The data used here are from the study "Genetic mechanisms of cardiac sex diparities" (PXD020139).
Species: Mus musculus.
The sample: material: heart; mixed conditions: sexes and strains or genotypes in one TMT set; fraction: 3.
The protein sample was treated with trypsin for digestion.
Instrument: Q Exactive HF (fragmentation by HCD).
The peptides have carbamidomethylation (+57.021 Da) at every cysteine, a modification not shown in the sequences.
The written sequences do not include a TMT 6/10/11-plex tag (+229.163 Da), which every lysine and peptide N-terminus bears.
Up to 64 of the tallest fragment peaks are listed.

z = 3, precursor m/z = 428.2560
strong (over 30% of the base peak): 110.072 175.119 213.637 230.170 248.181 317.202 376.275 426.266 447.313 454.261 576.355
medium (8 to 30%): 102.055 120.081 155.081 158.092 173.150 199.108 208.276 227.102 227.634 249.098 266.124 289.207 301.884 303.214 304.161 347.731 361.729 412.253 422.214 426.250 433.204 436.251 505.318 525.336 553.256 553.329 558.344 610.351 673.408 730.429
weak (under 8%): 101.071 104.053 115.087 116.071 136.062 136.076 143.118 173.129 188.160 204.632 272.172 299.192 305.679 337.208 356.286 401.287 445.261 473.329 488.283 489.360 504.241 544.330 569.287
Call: SHVGPEAK
P(correct): 99%
Close rivals: nothing close
Molecular formula: C51[13C]8H97N13[15N]2O16 | Theoretical neutral mass: 1281.7447 Da | Precursor mass error: +1.2 ppm | Explained intensity: 59% | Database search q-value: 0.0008 | Protein: Kelch domain-containing protein 4 (Klhdc4, Q921I2) | Organism: Mus musculus | Precursor neutral mass: 1281.746 Da | Stretches of unproven order: none
Peak identities: 102.055 [immonium E], 110.072 [immonium H], 155.081 [internal GP], 199.108 [internal PE-CO], 227.102 [internal PE], 227.634 [b2++], 230.170 [tag ion], 289.207 [a1+], 305.679 [b4++], 317.202 [b1+], 337.208 [y4++], 376.275 [y1+], 426.266 [a2+], 436.251 [b2-H2O+], 447.313 [y2+], 454.261 [b2+], 525.336 [a3+], 553.329 [b3+], 558.344 [y3-H2O+], 576.355 [y3+], 610.351 [b4+], 673.408 [y4+], 730.429 [y5+]